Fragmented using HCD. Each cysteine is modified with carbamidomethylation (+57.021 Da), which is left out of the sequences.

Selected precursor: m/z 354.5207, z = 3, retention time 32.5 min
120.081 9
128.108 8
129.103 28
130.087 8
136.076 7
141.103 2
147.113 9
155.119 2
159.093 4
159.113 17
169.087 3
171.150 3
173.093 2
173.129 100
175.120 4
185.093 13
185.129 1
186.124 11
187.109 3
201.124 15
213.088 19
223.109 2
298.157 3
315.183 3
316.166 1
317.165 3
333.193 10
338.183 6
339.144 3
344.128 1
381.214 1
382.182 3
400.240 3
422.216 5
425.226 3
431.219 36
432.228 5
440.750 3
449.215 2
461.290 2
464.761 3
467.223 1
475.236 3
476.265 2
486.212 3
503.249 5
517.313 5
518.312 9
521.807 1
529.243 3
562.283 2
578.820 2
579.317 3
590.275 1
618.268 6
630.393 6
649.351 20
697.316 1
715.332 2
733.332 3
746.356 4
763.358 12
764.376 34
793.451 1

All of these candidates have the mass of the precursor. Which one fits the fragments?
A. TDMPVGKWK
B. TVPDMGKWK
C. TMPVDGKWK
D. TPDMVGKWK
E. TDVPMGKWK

It is B, TVPDMGKWK.

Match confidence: 0.99
Fragment annotation:
a2 173.129
y7++ 431.219
y6 764.376
y1-H2O 129.103
y5 649.351
int. PD 213.088
b2 201.124
int. PD-CO 185.093
int. GK 186.124
y2 333.193
y1 147.113
y4 518.312
y1-NH3 130.087
y7-H2O++ 422.216
int. MGKW 503.249
imm(W) 159.093
int. PDMGK 529.243
int. MGK 317.165
y2-H2O 315.183
b8-H2O++ 449.215
y3 461.290
int. PDM 344.128
y2-NH3 316.166